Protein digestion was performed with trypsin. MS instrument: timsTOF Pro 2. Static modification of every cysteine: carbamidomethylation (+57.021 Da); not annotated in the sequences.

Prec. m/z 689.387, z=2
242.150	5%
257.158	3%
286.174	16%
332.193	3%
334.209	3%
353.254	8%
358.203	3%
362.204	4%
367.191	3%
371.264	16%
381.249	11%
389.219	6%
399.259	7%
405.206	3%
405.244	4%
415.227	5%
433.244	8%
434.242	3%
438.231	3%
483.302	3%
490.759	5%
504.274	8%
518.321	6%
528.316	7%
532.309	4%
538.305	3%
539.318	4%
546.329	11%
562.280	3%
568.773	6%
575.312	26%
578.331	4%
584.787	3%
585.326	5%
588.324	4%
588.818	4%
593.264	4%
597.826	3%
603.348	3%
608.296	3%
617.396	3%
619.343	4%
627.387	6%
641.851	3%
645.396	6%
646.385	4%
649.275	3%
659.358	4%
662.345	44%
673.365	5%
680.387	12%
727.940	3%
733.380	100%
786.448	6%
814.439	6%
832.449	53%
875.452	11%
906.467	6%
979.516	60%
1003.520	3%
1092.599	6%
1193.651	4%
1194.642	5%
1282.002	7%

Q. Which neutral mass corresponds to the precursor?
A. M = (m/z − 1.00728) × 2 = 1376.759 Da.

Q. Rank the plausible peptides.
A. IATIFVASAETVR
Certainty: secure
Runners-up: none in contention

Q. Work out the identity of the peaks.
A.
| m/z | ion |
|---|---|
| 257.158 | y2-NH3 |
| 286.174 | b3 |
| 358.203 | y3-NH3 |
| 362.204 | internal TIF |
| 367.191 | y7²⁺ |
| 371.264 | a4 |
| 381.249 | b4-H2O |
| 399.259 | b4 |
| 433.244 | internal ATIF |
| 504.274 | y4 |
| 528.316 | b5-H2O |
| 546.329 | b5 |
| 575.312 | y5 |
| 588.324 | y11-H2O²⁺ |
| 588.818 | y11-NH3²⁺ |
| 617.396 | a6 |
| 627.387 | b6-H2O |
| 645.396 | b6 |
| 662.345 | y6 |
| 680.387 | precursor-H2O²⁺ |
| 733.380 | y7 |
| 814.439 | y8-H2O |
| 832.449 | y8 |
| 979.516 | y9 |
| 1092.599 | y10 |
| 1193.651 | y11 |

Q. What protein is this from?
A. Major capsid protein (14, Q9B0A7), residues 91 to 103.

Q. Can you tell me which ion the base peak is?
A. m/z: 733.380 | Ion: y7 | Description: the last 7 residues (ASAETVR), charge 1+